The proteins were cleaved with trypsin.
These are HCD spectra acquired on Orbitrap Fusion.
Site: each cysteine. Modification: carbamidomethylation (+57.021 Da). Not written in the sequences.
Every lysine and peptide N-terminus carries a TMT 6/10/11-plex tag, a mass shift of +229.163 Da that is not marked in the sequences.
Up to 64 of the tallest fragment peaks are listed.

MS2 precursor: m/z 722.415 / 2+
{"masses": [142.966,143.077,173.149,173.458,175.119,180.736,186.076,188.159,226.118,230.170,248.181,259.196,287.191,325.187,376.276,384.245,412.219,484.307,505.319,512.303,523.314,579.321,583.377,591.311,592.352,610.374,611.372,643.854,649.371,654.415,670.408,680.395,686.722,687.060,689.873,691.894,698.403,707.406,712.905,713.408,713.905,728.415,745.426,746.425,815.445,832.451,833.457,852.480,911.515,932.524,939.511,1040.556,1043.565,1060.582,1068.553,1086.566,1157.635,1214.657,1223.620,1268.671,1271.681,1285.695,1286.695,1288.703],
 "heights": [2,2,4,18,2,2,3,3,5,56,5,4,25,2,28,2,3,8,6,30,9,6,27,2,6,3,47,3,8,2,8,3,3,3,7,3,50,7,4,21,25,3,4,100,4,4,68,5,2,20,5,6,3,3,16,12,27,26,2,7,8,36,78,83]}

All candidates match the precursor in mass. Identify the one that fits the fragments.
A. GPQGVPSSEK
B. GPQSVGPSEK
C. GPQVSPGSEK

C - GPQVSPGSEK.

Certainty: almost certain, 99%
Annotated peaks: 226.118 internal-PQ, 230.170 intact tag, 259.196 a1, 287.191 b1, 325.187 internal-PQV, 376.276 y1, 384.245 b2, 412.219 internal-PQVS, 484.307 a3, 505.319 y2, 512.303 b3, 579.321 y9^2+, 583.377 a4, 592.352 y3, 611.372 b4, 649.371 y4, 670.408 a5, 680.395 b5-18, 698.403 b5, 713.408 precursor-18^2+, 713.905 precursor-17^2+, 728.415 y5-18, 746.425 y5, 815.445 y6-18, 833.457 y6, 852.480 b7, 911.515 a8, 932.524 y7, 939.511 b8, 1040.556 a9, 1043.565 y8-17, 1060.582 y8, 1068.553 b9, 1157.635 y9